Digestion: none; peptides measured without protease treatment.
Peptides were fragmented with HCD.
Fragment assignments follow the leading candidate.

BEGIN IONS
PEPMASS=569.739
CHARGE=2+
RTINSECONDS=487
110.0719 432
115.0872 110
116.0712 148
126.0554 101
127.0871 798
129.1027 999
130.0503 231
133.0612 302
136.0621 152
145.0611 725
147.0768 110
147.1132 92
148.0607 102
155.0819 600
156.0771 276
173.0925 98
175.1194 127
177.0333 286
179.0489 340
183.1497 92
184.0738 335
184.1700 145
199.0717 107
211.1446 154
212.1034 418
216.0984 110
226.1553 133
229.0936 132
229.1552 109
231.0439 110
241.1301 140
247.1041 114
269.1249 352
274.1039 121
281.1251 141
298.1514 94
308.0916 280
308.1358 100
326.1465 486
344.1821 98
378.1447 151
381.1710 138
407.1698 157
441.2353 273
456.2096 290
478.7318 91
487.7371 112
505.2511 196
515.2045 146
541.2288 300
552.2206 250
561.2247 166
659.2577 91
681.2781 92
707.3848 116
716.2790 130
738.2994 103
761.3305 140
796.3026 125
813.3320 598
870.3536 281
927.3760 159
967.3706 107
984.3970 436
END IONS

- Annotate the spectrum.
  133.0612	y1+
247.1041	y3+
378.1447	y4+
515.2045	y5+
659.2577	y7+
716.2790	y8+
813.3320	y9+
407.1698	y9++
870.3536	y10+
927.3760	y11+
984.3970	y12+
541.2288	y13++
155.0819	b2+
212.1034	b3+
269.1249	b4+
326.1465	b5+
761.3305	b10+
381.1710	b10++
229.0936	y3-H2O+
796.3026	y9-NH3+
967.3706	y12-NH3+
308.1358	b5-H2O+
127.0871	a2+
241.1301	a4+
298.1514	a5+
561.2247	parent-NH3++
145.0611	internal GS
110.0719	imm H

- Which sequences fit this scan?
  GPGGGPGGSHMGGN, near certain, 99%